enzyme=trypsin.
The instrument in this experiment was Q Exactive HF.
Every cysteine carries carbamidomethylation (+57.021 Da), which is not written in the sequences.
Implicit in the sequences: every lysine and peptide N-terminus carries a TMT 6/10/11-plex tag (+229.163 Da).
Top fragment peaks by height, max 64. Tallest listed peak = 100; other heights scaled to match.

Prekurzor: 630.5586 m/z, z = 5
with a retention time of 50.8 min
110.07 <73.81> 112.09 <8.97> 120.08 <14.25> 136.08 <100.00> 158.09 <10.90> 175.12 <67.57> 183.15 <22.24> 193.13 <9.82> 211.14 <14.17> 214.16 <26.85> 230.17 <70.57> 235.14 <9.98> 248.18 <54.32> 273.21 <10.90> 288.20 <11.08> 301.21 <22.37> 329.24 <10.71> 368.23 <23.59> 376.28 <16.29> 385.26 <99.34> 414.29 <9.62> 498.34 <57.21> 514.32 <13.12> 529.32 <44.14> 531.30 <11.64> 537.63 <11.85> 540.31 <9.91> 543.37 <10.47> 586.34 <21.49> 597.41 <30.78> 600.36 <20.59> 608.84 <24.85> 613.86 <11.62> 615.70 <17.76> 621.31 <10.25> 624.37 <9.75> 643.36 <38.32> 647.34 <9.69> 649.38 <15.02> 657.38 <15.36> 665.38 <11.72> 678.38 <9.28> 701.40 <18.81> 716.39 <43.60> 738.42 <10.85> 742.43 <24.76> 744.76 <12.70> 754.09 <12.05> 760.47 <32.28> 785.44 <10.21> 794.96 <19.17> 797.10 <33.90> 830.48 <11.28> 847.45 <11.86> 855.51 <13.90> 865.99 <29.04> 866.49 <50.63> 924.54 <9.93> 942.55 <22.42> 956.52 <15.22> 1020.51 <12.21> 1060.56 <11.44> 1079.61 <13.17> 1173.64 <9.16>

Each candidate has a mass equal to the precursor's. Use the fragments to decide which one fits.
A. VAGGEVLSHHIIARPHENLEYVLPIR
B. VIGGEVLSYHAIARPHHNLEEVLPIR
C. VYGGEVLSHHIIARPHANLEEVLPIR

A, namely VAGGEVLSHHIIARPHENLEYVLPIR. b and y ion matches: 21 for A, 8 for B and 7 for C.

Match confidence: confident, 99%
Peak annotations: y1+ at 175.12; y2+ at 288.20; y3+ at 385.26; y3++ at 193.13; y4+ at 498.34; y5+ at 597.41; y6+ at 760.47; b1+ at 329.24; b4+ at 514.32; b5+ at 643.36; b6+ at 742.43; b7+ at 855.51; b8+ at 942.55; b9+ at 1079.61; b9++ at 540.31; b10++ at 608.84; b11++ at 665.38; b17+++ at 678.38; b18+++ at 716.39; b19+++ at 754.09; b20+++ at 797.10; y1-NH3+ at 158.09; y3-NH3+ at 368.23; b8-H2O+ at 924.54; b9-H2O++ at 531.30; int. LP-CO at 183.15; int. LP at 211.14; imm H at 110.07; imm R-NH3 at 112.09; imm Y at 136.08; whole tag at 230.17